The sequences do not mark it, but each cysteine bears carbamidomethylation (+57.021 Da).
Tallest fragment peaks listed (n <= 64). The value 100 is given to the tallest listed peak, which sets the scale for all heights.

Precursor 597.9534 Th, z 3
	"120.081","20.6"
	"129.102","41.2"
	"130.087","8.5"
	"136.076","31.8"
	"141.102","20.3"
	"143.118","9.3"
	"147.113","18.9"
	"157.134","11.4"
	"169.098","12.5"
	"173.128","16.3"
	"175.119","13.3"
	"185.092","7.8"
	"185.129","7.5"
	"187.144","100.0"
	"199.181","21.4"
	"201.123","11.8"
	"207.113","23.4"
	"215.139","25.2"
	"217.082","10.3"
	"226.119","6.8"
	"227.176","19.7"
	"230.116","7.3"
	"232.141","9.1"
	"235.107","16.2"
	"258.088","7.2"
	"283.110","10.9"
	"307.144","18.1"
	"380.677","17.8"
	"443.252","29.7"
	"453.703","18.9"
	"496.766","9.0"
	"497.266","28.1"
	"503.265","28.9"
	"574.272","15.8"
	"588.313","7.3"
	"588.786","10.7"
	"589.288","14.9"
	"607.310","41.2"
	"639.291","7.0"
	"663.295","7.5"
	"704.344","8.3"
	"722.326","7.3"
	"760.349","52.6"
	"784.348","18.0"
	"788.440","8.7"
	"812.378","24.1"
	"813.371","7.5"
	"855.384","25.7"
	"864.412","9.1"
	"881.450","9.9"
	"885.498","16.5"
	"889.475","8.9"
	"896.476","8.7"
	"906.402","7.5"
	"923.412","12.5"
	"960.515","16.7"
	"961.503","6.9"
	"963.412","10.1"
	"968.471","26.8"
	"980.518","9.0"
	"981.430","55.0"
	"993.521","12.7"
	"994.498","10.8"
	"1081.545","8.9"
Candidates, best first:
- APSEIQDKYPCPVCK: high
Mods: only the fixed ones
Molecular formula: C77H122N20O25S2
Monoisotopic mass: 1790.8331 Da
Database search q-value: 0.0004
Measured neutral mass: 1790.838 Da
Annotated peaks:
y_1	147.11
y_2	307.14
y_4	503.27
y_5	663.30
y_6	760.35
y_6^2	380.68
y_7	923.41
y_11^2	704.34
y_13^2	812.38
y_14^3	574.27
b_2	169.10
y_1-18	129.10
y_1-17	130.09
y_10-17^2	639.29
a_2	141.10
immonium Y	136.08

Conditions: Proteins were subjected to digestion with trypsin. Spectra were acquired by HCD fragmentation.